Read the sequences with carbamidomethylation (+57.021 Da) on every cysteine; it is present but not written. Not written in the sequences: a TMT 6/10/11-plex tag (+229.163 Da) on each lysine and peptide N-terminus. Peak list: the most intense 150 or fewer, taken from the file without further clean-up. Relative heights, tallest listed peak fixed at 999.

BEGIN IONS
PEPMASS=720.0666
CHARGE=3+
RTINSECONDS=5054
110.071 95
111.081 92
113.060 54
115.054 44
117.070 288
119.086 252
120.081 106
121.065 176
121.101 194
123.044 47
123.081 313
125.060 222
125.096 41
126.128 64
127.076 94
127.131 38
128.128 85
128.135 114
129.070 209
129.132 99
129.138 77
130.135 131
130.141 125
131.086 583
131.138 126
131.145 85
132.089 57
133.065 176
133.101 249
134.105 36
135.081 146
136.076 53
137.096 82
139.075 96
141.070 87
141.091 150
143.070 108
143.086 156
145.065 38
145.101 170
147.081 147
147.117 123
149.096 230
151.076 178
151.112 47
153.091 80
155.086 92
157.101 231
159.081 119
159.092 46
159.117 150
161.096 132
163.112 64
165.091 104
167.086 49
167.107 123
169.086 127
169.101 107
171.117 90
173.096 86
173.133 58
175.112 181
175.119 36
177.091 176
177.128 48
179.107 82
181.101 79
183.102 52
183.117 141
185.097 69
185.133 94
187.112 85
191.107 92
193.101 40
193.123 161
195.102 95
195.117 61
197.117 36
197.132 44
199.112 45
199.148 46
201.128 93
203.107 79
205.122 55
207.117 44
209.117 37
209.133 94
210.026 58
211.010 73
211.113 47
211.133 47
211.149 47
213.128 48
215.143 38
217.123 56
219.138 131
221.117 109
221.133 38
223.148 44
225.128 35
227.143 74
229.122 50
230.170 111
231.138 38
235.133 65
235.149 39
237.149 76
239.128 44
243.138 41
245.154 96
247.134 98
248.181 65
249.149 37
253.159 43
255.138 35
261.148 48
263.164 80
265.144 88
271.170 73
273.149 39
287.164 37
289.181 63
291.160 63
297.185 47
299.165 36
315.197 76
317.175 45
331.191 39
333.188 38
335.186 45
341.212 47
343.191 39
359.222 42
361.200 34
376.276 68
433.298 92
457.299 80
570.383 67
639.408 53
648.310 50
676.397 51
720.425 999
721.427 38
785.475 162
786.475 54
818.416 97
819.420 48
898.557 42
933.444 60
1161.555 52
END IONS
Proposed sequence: NILSQIVDIDGIWEGTR
Assignment confidence: fairly high, 90%
Formula: C93[13C]4H157N24[15N]O30
Theoretical neutral mass: 2157.1633 Da
Bonds covered: 10 of 16
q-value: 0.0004
Protein: Pancreatic triacylglycerol lipase (Pnlip, Q6P8U6)
Measured neutral mass: 2157.178 Da
Order taken from the database: N1-I2, S4-Q5, D8-I9, G11-I12, W13-E14, G15-T16
Labelled peaks: b5 (785.475), reporter (130.135), reporter (131.138), reporter (130.141), reporter (128.135), intact tag (230.170), reporter (129.132), y7 (818.416), reporter (131.145), reporter (128.128), b2 (457.299), reporter (129.138), b3 (570.383), reporter (126.128), y8 (933.444), b5 iso1 (786.475), b4-H2O (639.408), y10 (1161.555), y5 (648.310), y7 iso1 (819.420), imm W (159.092), b6 (898.557), y3 (333.188), reporter (127.131), y1 (175.119)

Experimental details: Species: Mus musculus. This study builds a tissue-resolved N-glycoproteome and proteome atlas of adult male and female C57BL/6N mice across 19 tissues to find sex-linked glycosylation differences. For each tissue, digests from five male and five female mice plus a pooled reference were TMT11plex-labelled, then analysed as HILIC-enriched glycopeptide and unenriched peptide fractions. Recorded for this sample: strain: C57BL/6N; material: small intestine; extract: glycopeptide enriched (ZIC-HILIC); sex: 5 male and 5 female mice plus pooled reference in one TMT set. Cleavage enzyme: trypsin. How were the spectra acquired? On Orbitrap Exploris 240, using HCD.